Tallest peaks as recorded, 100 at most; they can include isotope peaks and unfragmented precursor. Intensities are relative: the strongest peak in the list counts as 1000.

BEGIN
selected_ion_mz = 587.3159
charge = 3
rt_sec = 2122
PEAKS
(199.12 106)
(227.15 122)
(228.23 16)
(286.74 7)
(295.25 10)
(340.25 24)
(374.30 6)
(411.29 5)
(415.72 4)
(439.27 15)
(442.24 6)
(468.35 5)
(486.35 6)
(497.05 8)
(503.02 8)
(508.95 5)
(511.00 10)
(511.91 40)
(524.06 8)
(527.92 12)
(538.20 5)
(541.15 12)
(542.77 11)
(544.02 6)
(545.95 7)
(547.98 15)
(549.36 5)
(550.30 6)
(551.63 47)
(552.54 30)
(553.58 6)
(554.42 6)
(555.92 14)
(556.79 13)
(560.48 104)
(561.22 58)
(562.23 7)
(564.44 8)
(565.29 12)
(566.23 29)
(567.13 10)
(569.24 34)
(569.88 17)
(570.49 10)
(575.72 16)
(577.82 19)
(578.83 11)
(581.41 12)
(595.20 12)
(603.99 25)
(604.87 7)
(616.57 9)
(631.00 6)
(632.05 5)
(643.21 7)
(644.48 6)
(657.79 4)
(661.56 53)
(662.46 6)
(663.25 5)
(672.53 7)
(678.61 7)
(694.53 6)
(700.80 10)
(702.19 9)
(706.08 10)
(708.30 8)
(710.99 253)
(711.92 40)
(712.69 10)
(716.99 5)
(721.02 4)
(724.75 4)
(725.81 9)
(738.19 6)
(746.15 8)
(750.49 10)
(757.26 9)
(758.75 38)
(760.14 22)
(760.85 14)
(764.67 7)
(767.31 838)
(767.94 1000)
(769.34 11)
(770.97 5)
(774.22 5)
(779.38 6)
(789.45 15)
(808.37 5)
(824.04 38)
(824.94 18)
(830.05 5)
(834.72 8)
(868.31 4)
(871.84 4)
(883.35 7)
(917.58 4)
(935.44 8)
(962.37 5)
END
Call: LILVDDHELFSMSLK
Posterior probability: 0.99
Modifications: none | Formula: C80H130N18O24S | Precursor mass error: +1.9 ppm | Share of listed intensity explained: 42% | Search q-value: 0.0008 | From protein: Stage 0 sporulation protein A homolog (B2M23_09620, A0AAC9QU50) | Residues: 3-17 | Species: Eubacterium limosum | Neutral mass: 1758.926 Da
Ions assigned: y(10)^2 at 603.99, y(11)^2 at 661.56, y(12)^2 at 710.99, y(13)^2 at 767.31, y(13)^3 at 511.91, y(14)^2 at 824.04, b(2) at 227.15, b(3) at 340.25, a(2) at 199.12

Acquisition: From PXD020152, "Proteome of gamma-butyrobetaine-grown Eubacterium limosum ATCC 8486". Source organism: Eubacterium limosum. Proteome of Eubacterium limosum grown on gamma-butyrobetaine to identify enzymes for its demethylation. Four biological replicate cultures were analyzed; comparison to lactate-grown cells comes from earlier datasets. Sample conditions: strain: ATCC 8486; genome: CP019962.1; material: cells; treatment: gamma-butyrobetaine as growth substrate; dose: 50 mM; medium: defined anaerobic low salt medium. Protease: trypsin. Spectra from Orbitrap Fusion. Fragment tolerance: 0.5 m/z.